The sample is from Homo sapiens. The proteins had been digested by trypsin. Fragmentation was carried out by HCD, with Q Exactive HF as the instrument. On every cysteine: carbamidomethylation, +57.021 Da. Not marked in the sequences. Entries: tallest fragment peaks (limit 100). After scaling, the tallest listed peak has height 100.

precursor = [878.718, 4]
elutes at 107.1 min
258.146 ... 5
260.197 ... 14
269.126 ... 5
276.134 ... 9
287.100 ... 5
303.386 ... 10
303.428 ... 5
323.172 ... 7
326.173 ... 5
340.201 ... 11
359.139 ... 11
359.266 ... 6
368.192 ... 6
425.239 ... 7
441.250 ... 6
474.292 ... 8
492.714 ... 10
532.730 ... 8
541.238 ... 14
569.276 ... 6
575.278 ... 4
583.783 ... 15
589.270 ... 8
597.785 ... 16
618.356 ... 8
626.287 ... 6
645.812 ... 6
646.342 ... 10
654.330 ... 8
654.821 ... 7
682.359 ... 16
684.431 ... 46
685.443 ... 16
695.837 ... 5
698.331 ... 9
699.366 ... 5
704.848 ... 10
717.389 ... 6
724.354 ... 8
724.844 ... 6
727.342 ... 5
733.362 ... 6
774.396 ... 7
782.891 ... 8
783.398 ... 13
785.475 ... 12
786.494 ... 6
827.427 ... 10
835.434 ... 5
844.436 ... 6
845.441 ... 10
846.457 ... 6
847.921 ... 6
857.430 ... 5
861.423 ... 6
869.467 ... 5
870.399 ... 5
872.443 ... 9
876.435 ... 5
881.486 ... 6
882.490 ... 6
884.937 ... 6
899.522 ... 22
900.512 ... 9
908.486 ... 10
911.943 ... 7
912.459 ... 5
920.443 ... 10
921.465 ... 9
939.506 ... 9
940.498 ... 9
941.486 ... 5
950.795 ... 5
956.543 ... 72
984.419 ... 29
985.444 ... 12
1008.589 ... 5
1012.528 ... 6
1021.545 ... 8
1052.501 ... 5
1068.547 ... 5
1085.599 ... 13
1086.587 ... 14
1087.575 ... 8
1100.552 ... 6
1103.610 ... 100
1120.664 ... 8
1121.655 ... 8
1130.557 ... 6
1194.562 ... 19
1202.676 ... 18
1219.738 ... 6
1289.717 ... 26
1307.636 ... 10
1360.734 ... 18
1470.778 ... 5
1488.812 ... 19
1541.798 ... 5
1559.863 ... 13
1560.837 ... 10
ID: GDNPNKPM(+15.99)NPLITGVFGAIAGAASVFGNTPLDVIK
ID confidence: 99%
Alternative assignments: none
Elemental formula: C157H251N41O48S
Monoisotopic mass: 3510.8181 Da
Matched intensity: 69%
Backbone bonds with an ion: 24 of 34
Protein: Tricarboxylate transport protein, mitochondrial (SLC25A1, P53007)
Protein positions: 211-245
Species: Homo sapiens
Neutral mass: 3510.843 Da
Order not fixed by the main ion series: G1-N3, P4-K6, P7-N9, F16-G17, G21-A22, P30-L31, I34-K35
Identified fragments: {"1103.610": "y10", "956.543": "y9", "684.431": "y6", "984.419": "b9", "1289.717": "y12", "899.522": "y8", "1194.562": "b11", "1488.812": "y15", "1202.676": "y11", "1360.734": "y13", "682.359": "internal-PM(+15.99)NPLI", "597.785": "b11^2", "1086.587": "y10-NH3", "541.238": "b10^2", "260.197": "y2", "1085.599": "y10-H2O", "1559.863": "y16", "783.398": "b15^2 isotope", "785.475": "y7", "340.201": "internal-PNK", "359.139": "internal-PM(+15.99)N", "1307.636": "b12", "704.848": "b13^2", "920.443": "b18^2", "492.714": "b9^2", "939.506": "y9-NH3", "698.331": "internal-PNKPM(+15.99)N", "276.134": "internal-FGA", "782.891": "b15^2", "654.330": "b12^2", "724.354": "b14-H2O^2", "589.270": "b11-NH3^2", "532.730": "b10-NH3^2", "474.292": "y4", "425.239": "internal-PLDV", "911.943": "b18-NH3^2", "359.266": "y3", "882.490": "y8-NH3", "626.287": "b6", "733.362": "b14^2", "1130.557": "b11-CH4SO", "569.276": "internal-PM(+15.99)NPL", "441.250": "y8-H2O^2", "847.921": "b16-NH3^2", "884.937": "b17^2", "645.812": "b12-NH3^2", "1012.528": "b20^2", "724.844": "b14-NH3^2", "876.435": "b17-NH3^2", "258.146": "internal-TGV", "326.173": "internal-PLD", "1470.778": "y15-H2O", "287.100": "b3", "695.837": "b13-H2O^2"}